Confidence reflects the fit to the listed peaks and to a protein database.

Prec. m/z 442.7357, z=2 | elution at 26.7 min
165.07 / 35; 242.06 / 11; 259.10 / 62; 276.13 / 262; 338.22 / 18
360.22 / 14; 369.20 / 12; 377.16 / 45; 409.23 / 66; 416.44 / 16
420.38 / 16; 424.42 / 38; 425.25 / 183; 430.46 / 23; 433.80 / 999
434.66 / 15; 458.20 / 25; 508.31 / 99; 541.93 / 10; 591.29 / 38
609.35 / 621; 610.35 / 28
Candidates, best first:
* FQTVAYR (0.99)
Precursor mass error: +1.9 ppm
Matched intensity: 86%
Backbone bonds with an ion: 4 of 6
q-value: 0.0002
Ions assigned:
y2+: 338.22
y3+: 409.23
y4+: 508.31
y5+: 609.35
b2+: 276.13
b3+: 377.16
y5-H2O+: 591.29
b2-NH3+: 259.10
b4-H2O+: 458.20
prec-H2O++: 433.80
y5+ M+1: 610.35

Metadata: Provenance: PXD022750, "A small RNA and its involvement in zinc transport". Sampled organism(s): Haloferax volcanii. Experimental condition: strain: H66; genotype: wild type; material: cells; extract: cytosolic fraction; medium: Hv-Ca medium with uracil; time: exponential phase (OD650 0.6-0.74). Proteolysis was carried out with trypsin. The peptide ions were fragmented by CID; the mass spectrometer was LTQ Orbitrap Velos. Fragment tolerance: 0.5 m/z.